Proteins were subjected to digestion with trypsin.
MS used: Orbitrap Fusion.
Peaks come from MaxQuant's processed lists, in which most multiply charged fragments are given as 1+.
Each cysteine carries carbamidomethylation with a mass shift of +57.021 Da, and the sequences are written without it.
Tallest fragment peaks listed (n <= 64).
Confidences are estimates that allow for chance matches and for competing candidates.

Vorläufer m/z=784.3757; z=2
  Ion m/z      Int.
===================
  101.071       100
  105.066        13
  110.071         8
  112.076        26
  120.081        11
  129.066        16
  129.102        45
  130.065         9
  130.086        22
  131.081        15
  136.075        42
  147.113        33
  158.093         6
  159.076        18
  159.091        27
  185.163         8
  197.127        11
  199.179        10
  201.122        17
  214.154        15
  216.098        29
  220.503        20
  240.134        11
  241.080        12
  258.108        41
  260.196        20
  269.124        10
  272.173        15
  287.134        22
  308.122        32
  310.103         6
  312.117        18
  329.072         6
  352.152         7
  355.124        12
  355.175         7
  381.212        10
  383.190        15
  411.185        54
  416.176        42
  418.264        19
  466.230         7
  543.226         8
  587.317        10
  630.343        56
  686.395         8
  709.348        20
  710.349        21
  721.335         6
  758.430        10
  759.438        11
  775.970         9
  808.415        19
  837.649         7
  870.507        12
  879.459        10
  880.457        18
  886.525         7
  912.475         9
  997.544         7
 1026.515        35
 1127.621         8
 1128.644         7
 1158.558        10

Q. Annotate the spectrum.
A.
ion	m/z
imm(Q)	101.071
b4	411.185
y8	1026.515
imm(W)	159.091
y5	709.348
y6	808.415
b3	312.117
y2	272.173
a4	383.190
imm(F)	120.081
y7	879.459
imm(H)	110.071
y1-NH3	158.093

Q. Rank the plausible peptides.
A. [Gln->pyro-Glu]-QAEVMFAVHNWPR
Certainty: 99%

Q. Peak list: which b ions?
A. b3 and b4.

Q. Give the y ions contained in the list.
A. y2, y5, y6, y7 and y8.